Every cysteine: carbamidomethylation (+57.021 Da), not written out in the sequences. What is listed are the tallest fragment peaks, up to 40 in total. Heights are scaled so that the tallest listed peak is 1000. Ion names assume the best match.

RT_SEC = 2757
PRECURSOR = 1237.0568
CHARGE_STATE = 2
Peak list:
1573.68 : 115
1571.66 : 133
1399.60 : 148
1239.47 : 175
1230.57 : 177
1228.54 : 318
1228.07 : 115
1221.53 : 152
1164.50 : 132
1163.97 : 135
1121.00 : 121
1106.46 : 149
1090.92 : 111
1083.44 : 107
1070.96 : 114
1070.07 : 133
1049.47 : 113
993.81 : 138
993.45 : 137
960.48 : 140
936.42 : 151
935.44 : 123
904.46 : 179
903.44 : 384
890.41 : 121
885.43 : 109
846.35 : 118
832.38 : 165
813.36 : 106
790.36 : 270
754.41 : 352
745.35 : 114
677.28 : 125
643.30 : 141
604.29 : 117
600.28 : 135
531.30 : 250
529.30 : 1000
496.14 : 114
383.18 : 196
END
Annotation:
529.30  y5+
754.41  y7+
1399.60  y13+
1049.47  y20++
604.29  b5+
790.36  b7+
903.44  b8+
960.48  b9+
643.30  b6-H2O+
885.43  b8-H2O+
1228.54  precursor-NH3++
Top candidate: IFDDIGELGNGDNEDDPQPDAVK
Chance of being right: 0.90
Molecular formula: C104H157N27O43; Theoretical neutral mass: 2472.0929 Da; Explained intensity: 43%; Backbone bonds with an ion: 8 of 22; Source protein: Ribophorin 1 superfamily protein (NEF87_004444, A0ABY6HXA6); Position in protein: 290-312; Species: Candidatus Lokiarchaeum; Neutral mass: 2472.099 Da; Order taken from the database: I1-D3, D4-I5, G6-E7, G11-D16, P17-Q18, P19-K23

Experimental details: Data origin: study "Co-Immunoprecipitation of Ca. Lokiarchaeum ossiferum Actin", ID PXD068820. Organism of origin: Candidatus Lokiarchaeum ossiferum. The sample: material: formaldehyde-crosslinked cell lysate; treatment: anti-Lokiactin antibody pull-down; extract: immunoprecipitation, on-bead digest. The enzyme used for digestion was trypsin. Instrument = timsTOF HT.